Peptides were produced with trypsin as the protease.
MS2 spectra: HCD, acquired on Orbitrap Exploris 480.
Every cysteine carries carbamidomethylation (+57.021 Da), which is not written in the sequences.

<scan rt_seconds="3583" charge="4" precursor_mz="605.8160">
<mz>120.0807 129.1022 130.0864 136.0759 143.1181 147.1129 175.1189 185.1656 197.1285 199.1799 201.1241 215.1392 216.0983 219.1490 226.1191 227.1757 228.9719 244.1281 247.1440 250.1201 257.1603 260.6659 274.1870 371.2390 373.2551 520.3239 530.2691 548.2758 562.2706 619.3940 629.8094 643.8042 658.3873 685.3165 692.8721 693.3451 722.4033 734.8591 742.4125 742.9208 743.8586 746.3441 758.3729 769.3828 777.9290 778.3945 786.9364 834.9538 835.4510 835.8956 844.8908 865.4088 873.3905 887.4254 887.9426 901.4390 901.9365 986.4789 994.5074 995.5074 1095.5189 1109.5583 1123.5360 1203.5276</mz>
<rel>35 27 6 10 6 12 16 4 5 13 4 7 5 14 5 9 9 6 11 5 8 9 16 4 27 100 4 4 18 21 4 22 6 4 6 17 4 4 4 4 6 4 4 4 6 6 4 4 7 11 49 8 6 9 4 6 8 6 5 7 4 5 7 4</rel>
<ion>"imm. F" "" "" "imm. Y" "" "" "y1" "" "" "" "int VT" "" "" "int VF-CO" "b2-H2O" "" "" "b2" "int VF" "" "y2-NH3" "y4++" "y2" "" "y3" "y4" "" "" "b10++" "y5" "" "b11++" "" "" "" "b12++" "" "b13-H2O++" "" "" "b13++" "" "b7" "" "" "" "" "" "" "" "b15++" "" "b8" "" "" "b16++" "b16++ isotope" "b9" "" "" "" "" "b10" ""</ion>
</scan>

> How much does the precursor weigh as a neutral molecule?
The calculation (m/z − 1.00728) × 4 returns 2419.235 Da.

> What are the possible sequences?
1. KDIESGQDLHYVTSDLVFVVR 99%

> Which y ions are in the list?
y1, y2, y3, y4 and y5.

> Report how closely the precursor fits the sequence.
The deviation from the calculated m/z of 605.8169 is -1.4 ppm.